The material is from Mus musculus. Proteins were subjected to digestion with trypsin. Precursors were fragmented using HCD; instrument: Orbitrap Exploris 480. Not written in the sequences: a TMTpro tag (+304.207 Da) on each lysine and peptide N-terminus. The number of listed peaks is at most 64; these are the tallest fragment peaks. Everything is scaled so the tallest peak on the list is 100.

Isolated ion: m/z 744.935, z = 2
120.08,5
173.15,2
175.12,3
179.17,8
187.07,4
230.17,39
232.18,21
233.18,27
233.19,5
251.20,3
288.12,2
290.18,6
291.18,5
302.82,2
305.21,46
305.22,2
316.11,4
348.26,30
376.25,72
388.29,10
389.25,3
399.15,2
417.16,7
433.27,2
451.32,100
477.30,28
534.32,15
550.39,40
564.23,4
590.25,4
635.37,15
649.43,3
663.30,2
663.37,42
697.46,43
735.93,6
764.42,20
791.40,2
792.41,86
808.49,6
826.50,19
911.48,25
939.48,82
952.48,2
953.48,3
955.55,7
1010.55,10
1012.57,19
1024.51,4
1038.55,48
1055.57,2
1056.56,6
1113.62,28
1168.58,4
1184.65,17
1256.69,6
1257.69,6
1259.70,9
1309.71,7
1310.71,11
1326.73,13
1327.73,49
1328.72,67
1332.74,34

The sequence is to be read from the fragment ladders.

The precursor has m/z 744.935 and charge 2+, which gives a neutral mass of 1487.855 Da.

y-ion ladder, read starting at the C-terminus, from H2O plus a proton (19.018):
y1 451.32: +432.30 = K(+304.21)
y2 550.39: +99.07 = V
y3 697.46: +147.07 = F
y4 826.50: +129.04 = E
y5 955.55: +129.05 = E
y6 1012.57: +57.02 = G
y7 1113.62: +101.05 = T
From the last y ion to the whole peptide (MH+): 375.24 = A with the terminal +304.21

b ions read from the N-terminal end; the starting point is a proton (1.007):
b1 376.25: +375.24 = A with the terminal +304.21
b2 477.30: +101.05 = T
b3 534.32: +57.02 = G
b4 663.37: +129.05 = E
b5 792.41: +129.04 = E
b6 939.48: +147.07 = F
b7 1038.55: +99.07 = V
MH+ minus water minus the last b ion: 432.30 = K(+304.21)

For the matched peptide, ATGEEFVK, the calculated mass is 1487.848 Da.

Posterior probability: 0.99
What each peak is:
120.08	Imm-F
187.07	GE internal
288.12	TGE internal
305.21	whole tag
316.11	GEE internal
348.26	a_1
376.25	b_1
417.16	TGEE internal
451.32	y_1
477.30	b_2
534.32	b_3
550.39	y_2
635.37	a_4
663.37	b_4
697.46	y_3
735.93	precursor-18^2
764.42	a_5
792.41	b_5
808.49	y_4-18
826.50	y_4
911.48	a_6
939.48	b_6
955.55	y_5
1010.55	a_7
1012.57	y_6
1038.55	b_7
1113.62	y_7